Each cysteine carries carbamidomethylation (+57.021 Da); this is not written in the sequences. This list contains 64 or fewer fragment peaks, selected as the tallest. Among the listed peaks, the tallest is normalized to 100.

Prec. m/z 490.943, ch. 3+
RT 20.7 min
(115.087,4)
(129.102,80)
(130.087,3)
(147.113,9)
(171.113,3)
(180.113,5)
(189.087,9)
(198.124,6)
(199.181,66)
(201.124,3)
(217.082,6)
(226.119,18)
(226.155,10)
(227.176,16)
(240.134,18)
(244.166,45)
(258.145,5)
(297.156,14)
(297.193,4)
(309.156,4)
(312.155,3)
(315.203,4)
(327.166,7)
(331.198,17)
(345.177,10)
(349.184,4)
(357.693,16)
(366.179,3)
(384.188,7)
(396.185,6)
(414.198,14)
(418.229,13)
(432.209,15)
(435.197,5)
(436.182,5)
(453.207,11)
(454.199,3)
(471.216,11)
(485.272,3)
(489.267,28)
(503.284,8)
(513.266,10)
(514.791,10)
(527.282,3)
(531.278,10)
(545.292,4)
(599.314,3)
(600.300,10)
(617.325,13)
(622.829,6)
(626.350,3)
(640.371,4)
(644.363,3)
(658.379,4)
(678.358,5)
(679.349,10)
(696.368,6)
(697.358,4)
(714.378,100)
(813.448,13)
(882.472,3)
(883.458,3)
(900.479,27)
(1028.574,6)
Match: ILSEKSVPQASSPK
ID confidence: high, 99%
Formula: C64H111N17O22 | Calculated mass: 1469.8090 Da | Matched intensity: 83% | Backbone bonds with an ion: 11 of 13 | Measured neutral mass: 1469.807 Da | Stretches of unproven order: S3-E4
Peaks accounted for: {"y1-H2O+": 129.102, "y1-NH3+": 130.087, "y1+": 147.113, "SE-CO internal": 189.087, "PQ-CO internal": 198.124, "a2+": 199.181, "LS internal": 201.124, "SE internal": 217.082, "PQ internal": 226.119, "y2-H2O+": 226.155, "b2+": 227.176, "EK-H2O internal": 240.134, "y2+": 244.166, "EK internal": 258.145, "PQA internal": 297.156, "KSV-H2O internal": 297.193, "KSV internal": 315.203, "SEK-H2O internal": 327.166, "y3+": 331.198, "SEK internal": 345.177, "y7-NH3++": 349.184, "y7++": 357.693, "PQAS internal": 384.188, "y4+": 418.229, "SEKS internal": 432.209, "parent-NH3+++": 485.272, "y5+": 489.267, "y10++": 514.791, "y6-H2O+": 599.314, "y6-NH3+": 600.300, "y6+": 617.325, "y12++": 622.829, "b6-H2O+": 640.371, "b6+": 658.379, "y7-H2O+": 696.368, "y7-NH3+": 697.358, "y7+": 714.378, "y8+": 813.448, "y9-H2O+": 882.472, "y9-NH3+": 883.458, "y9+": 900.479, "y10+": 1028.574}

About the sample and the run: Sample conditions: run type: standard. Precursor fragmentation: HCD. Sample: chemically synthesised peptides.